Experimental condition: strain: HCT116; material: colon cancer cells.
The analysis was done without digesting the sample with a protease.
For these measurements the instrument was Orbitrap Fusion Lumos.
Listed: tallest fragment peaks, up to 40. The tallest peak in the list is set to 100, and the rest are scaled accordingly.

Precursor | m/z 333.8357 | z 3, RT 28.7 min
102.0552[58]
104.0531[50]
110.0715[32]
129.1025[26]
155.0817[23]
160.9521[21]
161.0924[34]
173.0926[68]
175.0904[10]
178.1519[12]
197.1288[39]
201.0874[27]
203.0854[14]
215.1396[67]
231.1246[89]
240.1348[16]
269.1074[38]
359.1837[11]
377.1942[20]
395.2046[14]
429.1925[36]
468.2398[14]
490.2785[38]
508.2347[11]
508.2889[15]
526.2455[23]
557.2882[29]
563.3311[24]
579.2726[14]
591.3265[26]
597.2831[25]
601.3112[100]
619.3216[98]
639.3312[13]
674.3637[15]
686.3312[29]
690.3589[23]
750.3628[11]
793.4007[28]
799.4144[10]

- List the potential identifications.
  AELEKHMAA - confident, 99%

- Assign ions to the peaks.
  161.0924 is y2; 429.1925 is y4; 557.2882 is y5; 686.3312 is y6; 799.4144 is y7; 201.0874 is b2; 690.3589 is b6-H2O; 173.0926 is a2; 377.1942 is int(EKH-H2O); 395.2046 is int(EKH); 468.2398 is int(KHMA); 508.2889 is int(LEKH); 526.2455 is int(EKHM); 102.0552 is immonium E; 104.0531 is immonium M; 110.0715 is immonium H

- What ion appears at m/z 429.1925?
  The peak at m/z 429.1925 belongs to y4, i.e. the last 4 residues (HMAA), charge 1+.

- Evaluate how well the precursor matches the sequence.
  The theoretical value, m/z 333.8358, yields a relative error of -0.2 ppm.

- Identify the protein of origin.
  Ribosome-binding protein 1 (RRBP1, Q9P2E9), residues 1203 to 1211.

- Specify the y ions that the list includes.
  y2, y4, y5, y6 and y7.